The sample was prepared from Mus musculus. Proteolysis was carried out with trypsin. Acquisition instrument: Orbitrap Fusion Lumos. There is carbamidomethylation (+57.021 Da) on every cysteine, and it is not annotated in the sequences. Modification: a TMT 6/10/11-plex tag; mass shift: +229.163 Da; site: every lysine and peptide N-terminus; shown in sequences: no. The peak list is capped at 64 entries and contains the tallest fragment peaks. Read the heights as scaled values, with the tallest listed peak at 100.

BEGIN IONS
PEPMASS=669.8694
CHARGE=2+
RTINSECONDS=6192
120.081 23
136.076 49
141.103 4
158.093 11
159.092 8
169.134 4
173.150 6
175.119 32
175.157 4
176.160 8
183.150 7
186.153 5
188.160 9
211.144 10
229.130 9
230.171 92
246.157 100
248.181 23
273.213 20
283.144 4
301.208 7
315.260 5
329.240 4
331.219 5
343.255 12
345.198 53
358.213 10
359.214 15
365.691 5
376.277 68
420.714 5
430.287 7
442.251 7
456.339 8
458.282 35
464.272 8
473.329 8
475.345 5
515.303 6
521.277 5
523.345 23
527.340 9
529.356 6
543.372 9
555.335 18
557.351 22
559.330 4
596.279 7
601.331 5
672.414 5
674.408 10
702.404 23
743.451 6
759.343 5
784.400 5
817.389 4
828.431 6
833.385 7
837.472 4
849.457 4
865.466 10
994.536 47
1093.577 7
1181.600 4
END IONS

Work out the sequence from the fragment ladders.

Given a precursor m/z of 669.8694 and a charge of 2+, the neutral mass equals 1337.724 Da.

In the y series, reading runs from the C-terminus and begins at water plus a proton (19.018):
y1 175.119: +156.101 = R
y2 246.157: +71.038 = A
y 784.400: +538.243 = a gap, not read here
y 994.536: +210.136 = perhaps L/I + P (order unknown)
What remains between the final y ion and the whole peptide (MH+)? 344.20 = D with the terminal +229.16

b series, N-terminal residue first, counted from a proton (1.007):
b1 345.198: +344.191 = D with the terminal +229.16
b2 442.251: +97.053 = P
b3 555.335: +113.084 = L/I
b4 702.404: +147.069 = F
b5 865.466: +163.062 = Y
b7 1093.577: +228.111 = perhaps D + L/I, or E + V, or M + P (order unknown)
From the end of the b ladder to the whole peptide (MH+, less water): 227.14 = perhaps A + R, or L/I + N, or Q + V (order unknown)

So far the sequence reads DPLFY<228.111>AR, with masses in place of the unread parts. Leu and Ile weigh the same, so both are written L.

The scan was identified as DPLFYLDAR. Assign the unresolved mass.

LD weighs 228.111, for the gap of 228.111.
Calculated mass 1337.718 Da; observed 1337.724 Da.

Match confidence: 99%
Labelled peaks: 120.081 = immonium F; 136.076 = immonium Y; 158.093 = y1-NH3; 175.119 = y1; 183.150 = internal-PL-CO; 211.144 = internal-PL; 229.130 = y2-NH3; 230.171 = cleaved tag; 246.157 = y2; 345.198 = b1; 358.213 = internal-PLF; 442.251 = b2; 521.277 = internal-PLFY; 527.340 = a3; 555.335 = b3; 674.408 = a4; 702.404 = b4; 784.400 = y6; 837.472 = a5; 865.466 = b5; 994.536 = y8; 1093.577 = b7